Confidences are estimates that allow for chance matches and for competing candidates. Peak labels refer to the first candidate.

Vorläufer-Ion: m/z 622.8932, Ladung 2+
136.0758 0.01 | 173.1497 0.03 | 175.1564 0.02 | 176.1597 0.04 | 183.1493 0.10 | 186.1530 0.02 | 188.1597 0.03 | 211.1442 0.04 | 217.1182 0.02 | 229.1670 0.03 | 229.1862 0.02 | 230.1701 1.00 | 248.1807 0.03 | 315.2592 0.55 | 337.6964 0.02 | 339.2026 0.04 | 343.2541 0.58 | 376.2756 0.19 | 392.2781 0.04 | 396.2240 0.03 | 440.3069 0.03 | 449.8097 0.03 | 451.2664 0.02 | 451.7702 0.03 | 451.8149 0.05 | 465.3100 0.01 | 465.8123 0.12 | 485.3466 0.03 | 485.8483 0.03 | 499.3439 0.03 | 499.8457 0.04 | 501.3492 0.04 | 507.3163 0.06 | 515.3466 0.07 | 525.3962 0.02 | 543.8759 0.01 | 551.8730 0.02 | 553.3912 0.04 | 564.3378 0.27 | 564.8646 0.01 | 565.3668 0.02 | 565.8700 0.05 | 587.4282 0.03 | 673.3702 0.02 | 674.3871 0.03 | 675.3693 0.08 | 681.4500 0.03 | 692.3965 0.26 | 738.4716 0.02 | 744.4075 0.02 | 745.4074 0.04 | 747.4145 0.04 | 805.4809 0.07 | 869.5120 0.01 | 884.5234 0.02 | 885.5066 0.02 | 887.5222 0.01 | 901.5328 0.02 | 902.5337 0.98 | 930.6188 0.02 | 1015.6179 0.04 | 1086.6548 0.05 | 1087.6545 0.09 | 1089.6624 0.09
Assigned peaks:
376.28 → y1
507.32 → y2
564.34 → y3
692.40 → y4
805.48 → y5
902.53 → y6
451.77 → y6^2+
343.25 → b1
440.31 → b2
553.39 → b3
681.45 → b4
738.47 → b5
869.51 → b6
674.39 → y4-H2O
675.37 → y4-NH3
885.51 → y6-NH3
315.26 → a1
525.40 → a3
183.15 → internal PI-CO
211.14 → internal PI
339.20 → internal PIQ
396.22 → internal PIQG
230.17 → whole tag
Potential peptides:
1. [+229.1629]-IPIQGMK[+229.1629] (confidence 0.99)
Elemental formula: C51[13C]8H103N11[15N]2O13S
Calculated mass: 1243.7728 Da
Precursor error: -0.8 ppm
Explained intensity: 76%
Cleavages seen: 6 of 6
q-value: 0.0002
Protein: HECT and RLD domain containing E3 ubiquitin ligase 4, isoform C (Herc4, E8NHA2)
Protein positions: 1003-1009
Taxon: Drosophila melanogaster
Precursor neutral mass: 1243.772 Da
Order not shown by the fragments: none

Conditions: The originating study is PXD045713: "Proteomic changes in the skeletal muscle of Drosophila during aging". Species sampled: Drosophila melanogaster. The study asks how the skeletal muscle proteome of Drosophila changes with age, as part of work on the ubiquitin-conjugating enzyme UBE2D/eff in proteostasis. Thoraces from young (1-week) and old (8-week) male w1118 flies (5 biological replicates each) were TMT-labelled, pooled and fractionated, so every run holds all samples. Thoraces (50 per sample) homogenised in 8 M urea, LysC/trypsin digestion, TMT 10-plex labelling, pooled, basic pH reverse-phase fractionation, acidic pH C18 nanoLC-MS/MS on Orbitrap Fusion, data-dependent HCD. Conditions of this sample: run type: fraction series; strain: w1118; material: thorax (skeletal muscle), male; mixed conditions: age 1 week and 8 weeks; fraction: 12. Enzyme used for proteolysis: trypsin. Fragmentation by HCD; spectra measured on Orbitrap Fusion.